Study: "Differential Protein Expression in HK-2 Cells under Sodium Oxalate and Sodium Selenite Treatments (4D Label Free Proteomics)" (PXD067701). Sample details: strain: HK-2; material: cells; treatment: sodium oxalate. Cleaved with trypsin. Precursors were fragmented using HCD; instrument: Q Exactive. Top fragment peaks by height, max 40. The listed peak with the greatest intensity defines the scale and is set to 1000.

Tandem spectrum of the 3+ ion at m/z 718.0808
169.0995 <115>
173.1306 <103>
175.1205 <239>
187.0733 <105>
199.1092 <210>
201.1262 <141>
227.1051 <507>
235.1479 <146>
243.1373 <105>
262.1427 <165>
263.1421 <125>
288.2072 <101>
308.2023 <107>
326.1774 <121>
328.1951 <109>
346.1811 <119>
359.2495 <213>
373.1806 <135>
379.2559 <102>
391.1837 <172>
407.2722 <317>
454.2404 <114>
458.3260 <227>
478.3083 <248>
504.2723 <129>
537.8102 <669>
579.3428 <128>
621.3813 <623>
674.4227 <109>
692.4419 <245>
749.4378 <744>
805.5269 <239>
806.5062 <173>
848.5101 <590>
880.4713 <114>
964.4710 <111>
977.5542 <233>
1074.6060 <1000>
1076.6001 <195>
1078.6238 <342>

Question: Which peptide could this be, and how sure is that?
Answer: APPLVTLLSGEPEVQYVALR
How sure: 99%
Close rivals: -

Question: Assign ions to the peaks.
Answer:
b2: 169.0995
internal VT-CO: 173.1306
y1: 175.1205
internal GE: 187.0733
internal EP-CO: 199.1092
internal VT: 201.1262
internal EP: 227.1051
internal YV-CO: 235.1479
internal YV: 263.1421
y2: 288.2072
internal PPL: 308.2023
internal PEV: 326.1774
y3: 359.2495
internal PPLV: 407.2722
b5: 478.3083
y9^2: 537.8102
y5: 621.3813
b7-H2O: 674.4227
b7: 692.4419
y6: 749.4378
b8: 805.5269
y7: 848.5101
y8: 977.5542
y9: 1074.6060
b11: 1078.6238

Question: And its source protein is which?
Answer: AP-2 complex subunit beta (AP2B1, P63010), residues 285 to 304.